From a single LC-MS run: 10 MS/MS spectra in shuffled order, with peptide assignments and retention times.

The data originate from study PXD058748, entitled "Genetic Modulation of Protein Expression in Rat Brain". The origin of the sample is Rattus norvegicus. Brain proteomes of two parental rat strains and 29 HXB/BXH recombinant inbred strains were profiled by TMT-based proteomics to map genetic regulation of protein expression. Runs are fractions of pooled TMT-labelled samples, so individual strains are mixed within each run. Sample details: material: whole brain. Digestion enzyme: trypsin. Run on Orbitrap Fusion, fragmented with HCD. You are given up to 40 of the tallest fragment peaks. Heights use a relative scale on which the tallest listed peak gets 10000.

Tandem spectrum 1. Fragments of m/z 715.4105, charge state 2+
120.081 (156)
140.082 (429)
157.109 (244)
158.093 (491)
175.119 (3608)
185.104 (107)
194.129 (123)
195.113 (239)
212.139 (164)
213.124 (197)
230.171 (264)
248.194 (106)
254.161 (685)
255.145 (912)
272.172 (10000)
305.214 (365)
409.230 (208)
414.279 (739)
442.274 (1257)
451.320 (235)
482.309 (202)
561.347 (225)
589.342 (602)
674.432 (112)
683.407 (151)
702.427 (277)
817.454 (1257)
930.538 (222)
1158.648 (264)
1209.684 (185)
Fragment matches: y(1) = 175.119, y(2) = 272.172, b(1) = 442.274, b(2) = 589.342, b(3) = 702.427, b(4) = 817.454, b(4)++ = 409.230, b(5) = 930.538, b(7) = 1158.648, y(1)-H2O = 157.109, y(1)-NH3 = 158.093, y(2)-H2O = 254.161, y(2)-NH3 = 255.145, a(1) = 414.279, a(2) = 561.347, a(3) = 674.432, imm. F = 120.081, whole tag = 305.214
Top candidate: (tmtpro)-HFLDIIDPR, 99%
Elution time: 55.3 minutes

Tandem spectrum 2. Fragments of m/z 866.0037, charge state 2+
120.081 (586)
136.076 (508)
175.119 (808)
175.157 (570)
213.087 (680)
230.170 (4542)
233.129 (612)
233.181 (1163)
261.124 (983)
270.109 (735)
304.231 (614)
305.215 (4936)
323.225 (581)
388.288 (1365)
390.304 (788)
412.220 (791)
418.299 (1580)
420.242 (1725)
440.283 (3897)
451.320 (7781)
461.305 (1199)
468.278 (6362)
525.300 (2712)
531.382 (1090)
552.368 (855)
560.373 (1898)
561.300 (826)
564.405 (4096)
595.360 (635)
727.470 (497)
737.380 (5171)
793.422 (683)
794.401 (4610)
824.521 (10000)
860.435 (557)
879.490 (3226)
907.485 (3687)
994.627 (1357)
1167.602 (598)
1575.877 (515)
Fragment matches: y(1) = 451.320, y(2) = 564.405, y(3) = 727.470, y(4) = 824.521, y(6) = 994.627, b(1) = 468.278, b(2) = 525.300, b(4) = 737.380, b(5) = 794.401, b(6) = 907.485, b(8) = 1167.602, a(1) = 440.283, a(6) = 879.490, internal PD = 213.087, internal PY-CO = 233.129, internal PY = 261.124, internal GPD = 270.109, imm. Y = 136.076, whole tag = 305.215
Top candidate: (tmtpro)-YGPDGLPYLK(tmtpro), 99%
Elution time: 58.1 minutes

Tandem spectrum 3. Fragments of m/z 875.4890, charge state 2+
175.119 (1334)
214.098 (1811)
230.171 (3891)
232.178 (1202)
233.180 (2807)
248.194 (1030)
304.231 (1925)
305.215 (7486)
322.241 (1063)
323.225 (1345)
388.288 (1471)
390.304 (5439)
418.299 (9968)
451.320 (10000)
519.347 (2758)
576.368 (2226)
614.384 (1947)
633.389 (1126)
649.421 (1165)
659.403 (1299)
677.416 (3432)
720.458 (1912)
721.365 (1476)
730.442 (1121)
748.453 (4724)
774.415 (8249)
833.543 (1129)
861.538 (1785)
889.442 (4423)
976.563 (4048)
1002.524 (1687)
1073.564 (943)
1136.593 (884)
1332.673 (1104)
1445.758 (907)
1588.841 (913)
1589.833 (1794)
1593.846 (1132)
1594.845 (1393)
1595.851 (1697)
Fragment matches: y(1) = 451.320, y(2) = 614.384, y(3) = 774.415, y(4) = 889.442, y(5) = 1002.524, y(6) = 1073.564, y(9) = 1332.673, b(1) = 418.299, b(2) = 519.347, b(3) = 576.368, b(4) = 677.416, b(5) = 748.453, b(6) = 861.538, b(7) = 976.563, b(8) = 1136.593, b(4)-H2O = 659.403, b(5)-H2O = 730.442, a(1) = 390.304, a(4) = 649.421, a(5) = 720.458, a(6) = 833.543, whole tag = 305.215
Top candidate: (tmtpro)-LTGTAIDC(cam)YK(tmtpro), 99%
Elution time: 46.5 minutes

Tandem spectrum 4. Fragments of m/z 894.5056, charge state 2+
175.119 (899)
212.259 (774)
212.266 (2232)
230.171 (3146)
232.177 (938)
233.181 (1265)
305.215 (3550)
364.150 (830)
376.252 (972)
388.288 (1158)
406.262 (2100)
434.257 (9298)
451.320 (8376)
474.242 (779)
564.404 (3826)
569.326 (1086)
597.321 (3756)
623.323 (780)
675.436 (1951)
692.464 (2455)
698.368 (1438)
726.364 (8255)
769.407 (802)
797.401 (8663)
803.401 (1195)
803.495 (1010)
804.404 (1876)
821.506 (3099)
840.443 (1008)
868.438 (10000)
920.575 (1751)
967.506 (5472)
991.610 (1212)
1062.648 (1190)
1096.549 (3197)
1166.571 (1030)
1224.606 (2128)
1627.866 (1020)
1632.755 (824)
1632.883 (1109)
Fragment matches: y(1) = 451.320, y(2) = 564.404, y(3) = 692.464, y(4) = 821.506, y(5) = 920.575, y(6) = 991.610, y(7) = 1062.648, b(1) = 434.257, b(2) = 597.321, b(3) = 726.364, b(4) = 797.401, b(5) = 868.438, b(6) = 967.506, b(7) = 1096.549, b(8) = 1224.606, y(3)-NH3 = 675.436, y(4)-H2O = 803.495, a(1) = 406.262, a(2) = 569.326, a(3) = 698.368, a(4) = 769.407, a(5) = 840.443, internal YEA = 364.150, whole tag = 305.215
Top candidate: (tmtpro)-EYEAAVEQLK(tmtpro), 99%
Elution time: 50.0 minutes

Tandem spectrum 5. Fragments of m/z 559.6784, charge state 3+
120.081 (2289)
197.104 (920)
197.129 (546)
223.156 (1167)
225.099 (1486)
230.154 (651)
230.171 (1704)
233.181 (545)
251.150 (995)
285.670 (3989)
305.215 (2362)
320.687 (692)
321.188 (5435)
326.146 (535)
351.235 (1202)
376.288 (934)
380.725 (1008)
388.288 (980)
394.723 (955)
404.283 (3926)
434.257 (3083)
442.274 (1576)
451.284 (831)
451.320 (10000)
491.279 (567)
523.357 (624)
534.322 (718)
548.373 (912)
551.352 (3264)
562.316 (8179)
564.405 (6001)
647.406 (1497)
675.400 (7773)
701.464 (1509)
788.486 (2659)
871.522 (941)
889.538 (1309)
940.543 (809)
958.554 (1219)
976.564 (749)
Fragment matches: y(1) = 451.320, y(2) = 564.405, y(3) = 701.464, y(3)++ = 351.235, b(1) = 434.257, b(2) = 562.316, b(3) = 675.400, b(4) = 788.486, b(5) = 889.538, b(6) = 976.564, b(5)-H2O = 871.522, b(6)-H2O = 958.554, a(2) = 534.322, a(3) = 647.406, internal SH-CO = 197.104, internal HL-CO = 223.156, internal SH = 225.099, internal HL = 251.150, internal TSH = 326.146, whole tag = 305.215
Top candidate: (tmtpro)-EQLLTSHLK(tmtpro), 99%
Elution time: 40.9 minutes

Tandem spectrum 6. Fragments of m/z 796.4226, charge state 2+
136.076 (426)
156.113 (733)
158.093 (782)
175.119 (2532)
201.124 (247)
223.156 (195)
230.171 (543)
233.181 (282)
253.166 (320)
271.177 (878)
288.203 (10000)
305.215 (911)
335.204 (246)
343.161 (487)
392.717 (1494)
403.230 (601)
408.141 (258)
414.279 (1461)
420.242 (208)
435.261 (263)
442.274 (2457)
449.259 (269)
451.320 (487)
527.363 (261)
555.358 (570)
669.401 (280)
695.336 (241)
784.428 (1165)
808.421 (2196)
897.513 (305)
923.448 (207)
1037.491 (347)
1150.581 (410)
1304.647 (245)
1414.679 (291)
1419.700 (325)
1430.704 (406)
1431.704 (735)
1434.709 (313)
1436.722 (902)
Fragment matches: y(1) = 175.119, y(2) = 288.203, y(3) = 403.230, y(5) = 695.336, y(6) = 808.421, y(7) = 923.448, y(8) = 1037.491, y(9) = 1150.581, b(1) = 442.274, b(2) = 555.358, b(3) = 669.401, b(4) = 784.428, b(5) = 897.513, b(5)++ = 449.259, b(8) = 1304.647, y(1)-NH3 = 158.093, y(2)-NH3 = 271.177, a(1) = 414.279, a(2) = 527.363, internal IND = 343.161, internal YED = 408.141, imm. Y = 136.076, whole tag = 305.215
Top candidate: (tmtpro)-HINDLYEDLR, 99%
Elution time: 40.9 minutes

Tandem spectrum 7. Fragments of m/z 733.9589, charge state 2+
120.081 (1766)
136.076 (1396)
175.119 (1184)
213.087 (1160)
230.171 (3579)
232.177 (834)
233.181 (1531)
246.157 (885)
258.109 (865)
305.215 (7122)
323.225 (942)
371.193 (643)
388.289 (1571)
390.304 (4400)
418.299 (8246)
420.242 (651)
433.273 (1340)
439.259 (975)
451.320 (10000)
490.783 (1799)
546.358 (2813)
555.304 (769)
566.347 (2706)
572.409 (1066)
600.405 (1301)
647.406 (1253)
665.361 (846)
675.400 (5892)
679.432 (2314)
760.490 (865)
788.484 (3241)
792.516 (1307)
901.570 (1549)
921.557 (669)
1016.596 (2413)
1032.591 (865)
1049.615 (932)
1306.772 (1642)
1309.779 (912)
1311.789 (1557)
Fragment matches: y(1) = 451.320, y(2) = 566.347, y(3) = 679.432, y(4) = 792.516, y(5) = 921.557, y(6) = 1049.615, b(1) = 418.299, b(2) = 546.358, b(3) = 675.400, b(4) = 788.484, b(5) = 901.570, b(6) = 1016.596, y(6)-NH3 = 1032.591, a(1) = 390.304, a(3) = 647.406, a(4) = 760.490, internal QE = 258.109, internal QEL = 371.193, whole tag = 305.215
Top candidate: (tmtpro)-IQELLDK(tmtpro), 99%
Elution time: 62.2 minutes

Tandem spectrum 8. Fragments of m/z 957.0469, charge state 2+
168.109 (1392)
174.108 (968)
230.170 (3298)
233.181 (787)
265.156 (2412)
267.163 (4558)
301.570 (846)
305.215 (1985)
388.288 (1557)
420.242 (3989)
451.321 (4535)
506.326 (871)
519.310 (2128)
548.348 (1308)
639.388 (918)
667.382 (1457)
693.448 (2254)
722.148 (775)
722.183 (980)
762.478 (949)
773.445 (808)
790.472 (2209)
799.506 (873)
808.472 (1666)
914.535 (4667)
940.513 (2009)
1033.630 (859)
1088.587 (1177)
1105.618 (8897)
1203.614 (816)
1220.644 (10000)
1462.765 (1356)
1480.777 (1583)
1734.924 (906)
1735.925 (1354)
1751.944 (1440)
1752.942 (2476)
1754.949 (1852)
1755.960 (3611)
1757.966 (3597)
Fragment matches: y(1) = 451.321, y(3) = 693.448, y(4) = 808.472, b(2) = 548.348, b(4) = 790.472, b(7) = 1105.618, b(8) = 1220.644, b(10) = 1462.765, b(4)-NH3 = 773.445, b(7)-NH3 = 1088.587, b(8)-NH3 = 1203.614, a(4) = 762.478, whole tag = 305.215
Top candidate: (tmtpro)-SRLEVTDDLEK(tmtpro), 98%
Elution time: 36.6 minutes

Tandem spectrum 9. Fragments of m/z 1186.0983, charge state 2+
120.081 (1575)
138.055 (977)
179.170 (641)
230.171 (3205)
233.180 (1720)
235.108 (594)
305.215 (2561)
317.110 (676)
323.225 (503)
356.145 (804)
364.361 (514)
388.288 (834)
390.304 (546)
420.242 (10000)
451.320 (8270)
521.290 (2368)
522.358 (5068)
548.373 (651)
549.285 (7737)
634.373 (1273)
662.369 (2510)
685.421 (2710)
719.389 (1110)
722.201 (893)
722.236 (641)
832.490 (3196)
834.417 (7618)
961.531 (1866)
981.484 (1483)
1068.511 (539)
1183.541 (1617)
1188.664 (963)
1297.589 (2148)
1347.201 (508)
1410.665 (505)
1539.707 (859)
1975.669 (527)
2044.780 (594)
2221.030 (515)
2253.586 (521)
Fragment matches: y(1) = 451.320, y(2) = 522.358, y(3) = 685.421, y(4) = 832.490, y(5) = 961.531, y(7) = 1188.664, b(1) = 420.242, b(2) = 549.285, b(3) = 662.369, b(4) = 719.389, b(5) = 834.417, b(6) = 981.484, b(7) = 1068.511, b(8) = 1183.541, b(9) = 1297.589, b(10) = 1410.665, b(11) = 1539.707, a(2) = 521.290, a(3) = 634.373, internal FS = 235.108, internal SDN = 317.110, imm. F = 120.081, whole tag = 305.215
Top candidate: (tmtpro)-DEIGDFSDNIEFYAK(tmtpro), 99%
Elution time: 71.1 minutes

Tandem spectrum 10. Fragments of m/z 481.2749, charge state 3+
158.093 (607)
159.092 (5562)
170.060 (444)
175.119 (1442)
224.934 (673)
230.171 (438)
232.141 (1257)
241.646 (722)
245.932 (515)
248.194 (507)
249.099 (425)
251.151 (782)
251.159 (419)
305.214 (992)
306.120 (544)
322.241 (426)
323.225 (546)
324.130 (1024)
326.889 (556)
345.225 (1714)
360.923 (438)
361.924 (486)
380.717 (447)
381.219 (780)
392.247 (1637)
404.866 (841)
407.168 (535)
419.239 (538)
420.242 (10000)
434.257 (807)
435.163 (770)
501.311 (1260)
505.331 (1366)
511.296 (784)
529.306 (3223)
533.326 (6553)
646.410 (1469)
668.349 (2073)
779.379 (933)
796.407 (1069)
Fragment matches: y(1) = 175.119, y(2) = 232.141, y(3) = 345.225, y(4)++ = 241.646, y(6) = 668.349, y(7) = 796.407, b(1) = 420.242, b(2) = 533.326, b(3) = 646.410, y(1)-NH3 = 158.093, y(7)-NH3 = 779.379, a(1) = 392.247, a(2) = 505.331, internal HL = 251.151, internal GEH-H2O = 306.120, internal GEH = 324.130, whole tag = 305.214
Top candidate: (tmtpro)-DIIQGEHLGR, 99%
Elution time: 24.9 minutes